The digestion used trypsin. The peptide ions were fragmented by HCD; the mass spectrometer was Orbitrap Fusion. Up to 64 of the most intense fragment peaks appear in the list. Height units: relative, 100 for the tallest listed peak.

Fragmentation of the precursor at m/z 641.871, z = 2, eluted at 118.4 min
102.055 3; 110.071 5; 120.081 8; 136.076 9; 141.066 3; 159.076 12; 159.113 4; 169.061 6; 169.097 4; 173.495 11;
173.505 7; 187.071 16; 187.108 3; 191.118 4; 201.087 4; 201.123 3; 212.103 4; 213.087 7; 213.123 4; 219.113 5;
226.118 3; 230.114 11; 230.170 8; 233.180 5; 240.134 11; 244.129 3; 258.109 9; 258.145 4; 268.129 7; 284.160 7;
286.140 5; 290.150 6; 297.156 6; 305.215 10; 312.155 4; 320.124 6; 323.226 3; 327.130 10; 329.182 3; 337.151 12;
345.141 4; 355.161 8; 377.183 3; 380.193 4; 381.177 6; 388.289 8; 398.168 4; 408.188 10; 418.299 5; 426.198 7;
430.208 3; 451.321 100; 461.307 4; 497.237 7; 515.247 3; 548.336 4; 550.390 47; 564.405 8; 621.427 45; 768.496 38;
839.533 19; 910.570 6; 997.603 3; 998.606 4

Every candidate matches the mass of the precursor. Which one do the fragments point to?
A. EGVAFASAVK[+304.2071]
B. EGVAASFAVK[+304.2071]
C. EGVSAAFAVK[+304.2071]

The answer is C. Matching the b and y ions to the spectrum gives 6 for A, 8 for B and 10 for C.

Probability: 99%
Peak labels:
ion	m/z
a1	102.055
imm. F	120.081
a2	159.076
VS-CO internal	159.113
b2-H2O	169.061
VS-H2O internal	169.097
b2	187.071
VS internal	187.108
AF-CO internal	191.118
SAA-H2O internal	212.103
AF internal	219.113
GVS-H2O internal	226.118
SAA internal	230.114
GVS internal	244.129
a3	258.145
b3-H2O	268.129
b3	286.140
AAF internal	290.150
whole tag	305.215
VSAA internal	329.182
b4-H2O	355.161
SAAF internal	377.183
b5-H2O	426.198
y1	451.321
b6-H2O	497.237
b6	515.247
y2	550.390
y3	621.427
y4	768.496
y5	839.533
y6	910.570
y7	997.603